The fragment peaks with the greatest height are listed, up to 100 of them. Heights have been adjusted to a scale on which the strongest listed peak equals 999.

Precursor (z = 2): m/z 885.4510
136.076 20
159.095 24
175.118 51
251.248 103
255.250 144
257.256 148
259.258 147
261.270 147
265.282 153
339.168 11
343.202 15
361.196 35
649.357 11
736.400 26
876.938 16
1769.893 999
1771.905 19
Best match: (+304.21)-AC(+57.02)LSPGQYLDWR
Match confidence: 0.90
Elemental formula: C73[13C]7H121N19[15N]2O22S
Theoretical neutral mass: 1768.8891 Da
Error: -1.0 ppm
Bonds covered: 4 of 11
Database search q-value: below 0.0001
Order not shown by the fragments: A1-L3, P5-D10
Matched peaks: 1769.893 is prec | 175.118 is y1 | 361.196 is y2 | 736.400 is b4 | 136.076 is immonium Y | 876.938 is prec-17^2 | 649.357 is b3

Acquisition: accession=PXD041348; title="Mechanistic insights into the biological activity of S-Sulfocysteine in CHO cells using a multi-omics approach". Sample species: Cricetulus griseus. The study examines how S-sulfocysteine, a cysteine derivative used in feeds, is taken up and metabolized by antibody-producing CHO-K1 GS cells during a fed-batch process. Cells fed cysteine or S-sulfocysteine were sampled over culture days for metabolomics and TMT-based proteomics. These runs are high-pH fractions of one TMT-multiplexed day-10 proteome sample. Experimental condition: run type: fraction series; strain: CHO-K1 GS; material: cells; extract: tryptic peptides, high pH reversed-phase fraction; fraction: fraction 3. Protein digestion was performed with trypsin. The mass spectrometer used for acquisition was timsTOF Pro.